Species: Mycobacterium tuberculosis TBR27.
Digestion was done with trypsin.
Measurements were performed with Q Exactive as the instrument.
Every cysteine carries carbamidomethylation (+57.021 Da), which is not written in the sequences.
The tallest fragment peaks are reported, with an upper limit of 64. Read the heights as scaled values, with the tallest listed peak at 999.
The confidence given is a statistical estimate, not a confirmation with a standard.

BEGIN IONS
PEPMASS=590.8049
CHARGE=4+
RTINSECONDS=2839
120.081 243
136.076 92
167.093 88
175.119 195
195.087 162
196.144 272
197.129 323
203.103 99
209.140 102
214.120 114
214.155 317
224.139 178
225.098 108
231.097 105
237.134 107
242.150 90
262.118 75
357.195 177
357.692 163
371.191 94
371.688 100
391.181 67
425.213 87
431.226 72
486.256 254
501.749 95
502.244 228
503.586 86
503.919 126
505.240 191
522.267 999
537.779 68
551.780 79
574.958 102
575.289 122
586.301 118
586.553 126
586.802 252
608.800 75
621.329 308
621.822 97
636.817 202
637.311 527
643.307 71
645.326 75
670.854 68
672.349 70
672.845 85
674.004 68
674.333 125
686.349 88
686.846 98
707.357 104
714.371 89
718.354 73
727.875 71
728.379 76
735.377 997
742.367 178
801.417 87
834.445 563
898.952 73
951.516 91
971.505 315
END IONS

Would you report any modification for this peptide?
Negative.

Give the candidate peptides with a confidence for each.
QLVSHGHFNVNGVHVNVPSYR (confidence 99%)

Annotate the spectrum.
120.081 [imm. F]; 136.076 [imm. Y]; 167.093 [int(HG-CO)]; 175.119 [y1]; 195.087 [int(HG)]; 197.129 [int(VP)]; 209.140 [int(VH-CO)]; 214.120 [int(NV)]; 214.155 [a2]; 224.139 [b2-H2O]; 225.098 [int(SH)]; 237.134 [int(VH)]; 242.150 [b2]; 262.118 [int(FN)]; 371.191 [b7-H2O++]; 371.688 [b7-NH3++]; 425.213 [y3]; 486.256 [y8++]; 501.749 [b9-H2O++]; 502.244 [b9-NH3++]; 505.240 [y4-NH3]; 522.267 [y4]; 551.780 [b10-NH3++]; 586.301 [precursor-H2O++++]; 586.553 [precursor-NH3++++]; 586.802 [precursor-NH3++++ M+1]; 608.800 [b11-NH3++]; 621.329 [y5]; 636.817 [b12-H2O++]; 637.311 [b12-NH3++]; 670.854 [y12++]; 674.004 [y18+++]; 674.333 [y18+++ M+1]; 686.349 [b13-H2O++]; 686.846 [b13-NH3++]; 718.354 [y6-NH3]; 727.875 [y13++]; 728.379 [y13++ M+1]; 735.377 [y6]; 742.367 [b7-NH3]; 801.417 [y14++]; 834.445 [y7]; 971.505 [y8]

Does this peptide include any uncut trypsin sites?
Missed sites: 0.

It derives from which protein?
Small ribosomal subunit protein uS4 (rpsD, P9WH35), residues 111 to 131.